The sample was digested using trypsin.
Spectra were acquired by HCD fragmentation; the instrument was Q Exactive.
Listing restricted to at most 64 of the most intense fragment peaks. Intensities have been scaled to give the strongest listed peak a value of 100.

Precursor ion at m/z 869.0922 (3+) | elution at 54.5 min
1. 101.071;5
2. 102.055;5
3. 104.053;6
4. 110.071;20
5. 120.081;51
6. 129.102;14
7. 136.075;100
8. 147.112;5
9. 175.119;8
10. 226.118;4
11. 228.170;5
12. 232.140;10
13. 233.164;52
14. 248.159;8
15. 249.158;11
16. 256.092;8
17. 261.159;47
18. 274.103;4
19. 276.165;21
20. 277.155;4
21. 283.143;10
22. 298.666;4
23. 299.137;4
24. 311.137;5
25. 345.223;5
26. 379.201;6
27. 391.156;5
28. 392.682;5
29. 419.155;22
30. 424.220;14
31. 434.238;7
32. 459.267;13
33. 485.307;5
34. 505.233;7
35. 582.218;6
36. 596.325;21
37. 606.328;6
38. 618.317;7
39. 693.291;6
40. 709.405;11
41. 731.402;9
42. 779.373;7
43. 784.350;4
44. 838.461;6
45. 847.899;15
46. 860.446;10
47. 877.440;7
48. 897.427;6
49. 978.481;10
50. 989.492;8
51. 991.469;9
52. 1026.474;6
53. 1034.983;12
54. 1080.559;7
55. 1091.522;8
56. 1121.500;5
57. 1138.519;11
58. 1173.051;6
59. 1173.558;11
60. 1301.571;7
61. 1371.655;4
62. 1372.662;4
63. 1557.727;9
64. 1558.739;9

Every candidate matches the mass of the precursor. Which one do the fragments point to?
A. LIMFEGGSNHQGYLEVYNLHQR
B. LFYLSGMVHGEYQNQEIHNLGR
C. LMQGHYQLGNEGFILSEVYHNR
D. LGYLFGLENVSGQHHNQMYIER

It's B: LFYLSGMVHGEYQNQEIHNLGR. Per candidate, the matched b and y ions number 1 for A, 20 for B, 1 for C and 1 for D.

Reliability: very strong, 99%
Interpreted peaks: {"136.075": "imm Y", "233.164": "a2", "120.081": "imm F", "261.159": "b2", "596.325": "y5", "110.071": "imm H", "847.899": "y14^2", "424.220": "b3", "459.267": "y4", "1034.983": "y18^2", "249.158": "int YL-CO", "709.405": "y6", "1173.558": "y20^2 isotope", "232.140": "y2", "283.143": "int FY-CO", "1558.739": "y13 isotope", "991.469": "y17^2", "1557.727": "y13", "1091.522": "y19^2", "175.119": "y1", "779.373": "y13^2", "1080.559": "y9", "1026.474": "y18-NH3^2", "897.427": "y15^2", "104.053": "imm M", "838.461": "y7", "1173.051": "y20^2", "606.328": "b5-H2O", "101.071": "imm Q", "311.137": "int FY", "345.223": "y3", "102.055": "imm E", "1372.662": "y11 isotope", "1371.655": "y11", "298.666": "y5^2", "277.155": "int YL"}